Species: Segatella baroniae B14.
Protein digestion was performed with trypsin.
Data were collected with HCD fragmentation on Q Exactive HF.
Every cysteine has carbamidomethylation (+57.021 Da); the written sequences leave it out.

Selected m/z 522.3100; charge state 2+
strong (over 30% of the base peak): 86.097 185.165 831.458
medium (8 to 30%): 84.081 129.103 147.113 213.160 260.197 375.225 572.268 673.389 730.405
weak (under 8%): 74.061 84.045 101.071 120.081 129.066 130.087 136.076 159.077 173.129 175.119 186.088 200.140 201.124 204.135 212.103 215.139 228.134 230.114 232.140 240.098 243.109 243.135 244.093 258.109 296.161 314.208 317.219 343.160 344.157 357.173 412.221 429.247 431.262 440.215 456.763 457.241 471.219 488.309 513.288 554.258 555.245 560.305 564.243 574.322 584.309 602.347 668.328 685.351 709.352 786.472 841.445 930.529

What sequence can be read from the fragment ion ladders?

Neutral mass 1042.605 Da (precursor m/z 522.3100, 2+).

The y-ion series, read from the C-terminus, with a start of 19.018 (water plus a proton):
y1 147.113: +128.095 = K
y2 260.197: +113.084 = L/I
y3 375.225: +115.028 = D
y4 488.309: +113.084 = L/I
y5 602.347: +114.038 = N
y6 673.389: +71.042 = A
y7 730.405: +57.016 = G
y8 831.458: +101.053 = T
y9 930.529: +99.071 = V
Last y ion to MH+: 113.08 = L/I

Stepping through the b ions from the N-terminus, beginning from a proton (1.007):
b2 213.160: +212.153 = a gap that could be L/I + V
b3 314.208: +101.048 = T

Matched peptide: LVTGANIDIK. Calculated mass: 1042.602 Da. Note that the steps do not separate L from I.

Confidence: almost certain, 99%
Peaks accounted for: 147.113 is y1, 260.197 is y2, 375.225 is y3, 488.309 is y4, 602.347 is y5, 673.389 is y6, 730.405 is y7, 831.458 is y8, 930.529 is y9, 213.160 is b2, 314.208 is b3, 129.103 is y1-H2O, 130.087 is y1-NH3, 456.763 is y9-H2O^2, 185.165 is a2, 101.071 is internal-GA-CO, 129.066 is internal-GA, 159.077 is internal-TG, 173.129 is internal-VT-CO, 186.088 is internal-AN, 200.140 is internal-NI-CO, 201.124 is internal-VT, 212.103 is internal-TGA-H2O, 228.134 is internal-NI, 230.114 is internal-TGA, 243.109 is internal-GAN, 343.160 is internal-NID, 344.157 is internal-TGAN, 74.061 is Imm-T, 84.081 is Imm-K-NH3, 86.097 is Imm-L/I